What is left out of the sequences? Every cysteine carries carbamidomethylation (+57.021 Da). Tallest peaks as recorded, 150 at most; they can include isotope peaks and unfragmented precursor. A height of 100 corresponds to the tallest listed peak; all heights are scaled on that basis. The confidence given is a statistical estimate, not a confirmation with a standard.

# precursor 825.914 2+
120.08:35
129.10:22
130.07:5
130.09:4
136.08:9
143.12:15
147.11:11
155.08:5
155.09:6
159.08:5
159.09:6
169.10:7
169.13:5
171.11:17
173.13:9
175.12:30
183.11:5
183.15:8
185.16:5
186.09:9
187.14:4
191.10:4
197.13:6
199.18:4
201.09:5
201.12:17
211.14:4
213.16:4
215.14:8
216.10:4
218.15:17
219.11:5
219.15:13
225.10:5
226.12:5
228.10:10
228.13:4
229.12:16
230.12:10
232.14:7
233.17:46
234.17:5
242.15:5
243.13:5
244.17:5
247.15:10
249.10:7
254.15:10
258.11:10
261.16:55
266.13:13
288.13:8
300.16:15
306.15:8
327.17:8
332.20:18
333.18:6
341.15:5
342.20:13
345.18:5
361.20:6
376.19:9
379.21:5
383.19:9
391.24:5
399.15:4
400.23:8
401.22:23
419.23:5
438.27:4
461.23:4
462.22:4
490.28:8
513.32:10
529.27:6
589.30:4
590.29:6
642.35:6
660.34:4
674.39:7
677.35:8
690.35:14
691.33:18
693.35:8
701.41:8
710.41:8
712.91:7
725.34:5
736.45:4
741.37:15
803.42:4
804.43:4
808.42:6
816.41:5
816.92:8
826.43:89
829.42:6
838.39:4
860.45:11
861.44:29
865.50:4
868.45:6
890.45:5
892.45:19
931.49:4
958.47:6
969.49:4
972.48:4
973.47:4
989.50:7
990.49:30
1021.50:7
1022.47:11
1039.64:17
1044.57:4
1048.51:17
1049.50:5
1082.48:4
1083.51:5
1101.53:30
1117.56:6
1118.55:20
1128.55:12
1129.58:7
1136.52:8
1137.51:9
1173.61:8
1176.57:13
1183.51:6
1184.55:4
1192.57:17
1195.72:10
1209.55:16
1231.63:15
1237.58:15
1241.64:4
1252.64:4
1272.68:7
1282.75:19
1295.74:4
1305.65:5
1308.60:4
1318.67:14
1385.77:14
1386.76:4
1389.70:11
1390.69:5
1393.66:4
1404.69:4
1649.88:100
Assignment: FVEVQGTAEAEPFAR 0.90
Modified residues: none | Elemental formula: C74H111N19O24 | Matched intensity: 10% | Cleavages seen: 8 of 14 | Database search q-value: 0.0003 | Taxon: Streptomyces rimosus | Order not fixed by the main ion series: F1-V2, A8-E11, P12-A14
Identified fragments: 175.12 y1, 490.28 y4, 890.45 y8, 1048.51 y10, 1176.57 y11, 1404.69 y13, 247.15 b2, 376.19 b3, 660.34 b6, 973.47 y9-H2O, 219.15 a2, 120.08 immonium F

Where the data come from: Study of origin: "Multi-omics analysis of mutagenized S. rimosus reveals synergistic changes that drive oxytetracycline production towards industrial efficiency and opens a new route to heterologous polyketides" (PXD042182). This one is from Streptomyces rimosus subsp. rimosus. Conditions of this sample: material: cells. Proteins were subjected to digestion with trypsin. Instrument used: Q Exactive HF. Fragment peaks have been charge-reduced to 1+ wherever their charge could be determined.